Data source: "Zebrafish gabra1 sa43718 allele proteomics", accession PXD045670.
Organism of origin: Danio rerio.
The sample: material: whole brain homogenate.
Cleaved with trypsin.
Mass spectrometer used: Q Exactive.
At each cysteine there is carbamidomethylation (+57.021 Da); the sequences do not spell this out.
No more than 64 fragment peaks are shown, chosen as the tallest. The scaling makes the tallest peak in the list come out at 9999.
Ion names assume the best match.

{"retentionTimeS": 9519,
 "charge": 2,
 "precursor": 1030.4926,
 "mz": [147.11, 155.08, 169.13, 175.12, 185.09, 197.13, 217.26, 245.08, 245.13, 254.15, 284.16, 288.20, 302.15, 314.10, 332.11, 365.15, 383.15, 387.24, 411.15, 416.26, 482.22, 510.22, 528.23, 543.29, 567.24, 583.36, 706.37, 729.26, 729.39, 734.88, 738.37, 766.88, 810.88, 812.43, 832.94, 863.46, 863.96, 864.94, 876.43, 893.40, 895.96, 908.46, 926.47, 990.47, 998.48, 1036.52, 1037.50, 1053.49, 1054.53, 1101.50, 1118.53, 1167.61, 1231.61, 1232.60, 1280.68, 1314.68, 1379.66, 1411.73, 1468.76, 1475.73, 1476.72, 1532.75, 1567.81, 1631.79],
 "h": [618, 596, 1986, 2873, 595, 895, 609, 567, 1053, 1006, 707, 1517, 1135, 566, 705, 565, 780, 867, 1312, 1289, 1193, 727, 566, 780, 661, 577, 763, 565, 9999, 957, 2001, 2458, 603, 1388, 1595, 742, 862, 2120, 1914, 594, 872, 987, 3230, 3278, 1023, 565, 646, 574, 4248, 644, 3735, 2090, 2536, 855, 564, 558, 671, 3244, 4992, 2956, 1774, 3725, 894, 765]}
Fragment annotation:
m/z 175.12: y1 +R
m/z 288.20: y2 +I
m/z 416.26: y3 +Q
m/z 729.39: y6 +PSE
m/z 876.43: y7 +M[+15.9949]
m/z 990.47: y8 +N
m/z 1118.53: y9 +Q
m/z 1231.61: y10 +L
m/z 1475.73: y12 +PF
m/z 738.37: y12(2+)
m/z 1532.75: y13 +G
m/z 766.88: y13(2+)
m/z 864.94: y15(2+) +PV
m/z 908.46: y16(2+) +S
m/z 245.08: b2 +ED
m/z 332.11: b3 +S
m/z 528.23: b5 +PV
m/z 812.43: y7-CH4SO
m/z 926.47: y8-CH4SO
m/z 1054.53: y9-CH4SO
m/z 1101.50: y9-NH3
m/z 1167.61: y10-CH4SO
m/z 1314.68: y11-CH4SO
m/z 1411.73: y12-CH4SO
m/z 706.37: y12-CH4SO(2+)
m/z 1468.76: y13-CH4SO
m/z 734.88: y13-CH4SO(2+)
m/z 832.94: y15-CH4SO(2+)
m/z 314.10: b3-H2O
m/z 411.15: b4-H2O
m/z 510.22: b5-H2O
m/z 567.24: b6-H2O
m/z 1053.49: b10-NH3
m/z 155.08: int. GP
m/z 169.13: int. PV-CO
m/z 185.09: int. SP
m/z 197.13: int. PV
m/z 245.13: int. PF
m/z 254.15: int. PVG
m/z 284.16: int. SPV
m/z 302.15: int. GPF
Interpretation: EDSPVGPFLQNM[+15.9949]PSEQIR
Match confidence: 0.99
Chemical formula: C88H138N24O31S | Calculated monoisotopic mass: 2058.9681 Da | Precursor mass error: +1.3 ppm | Backbone bonds with an ion: 12 of 17 | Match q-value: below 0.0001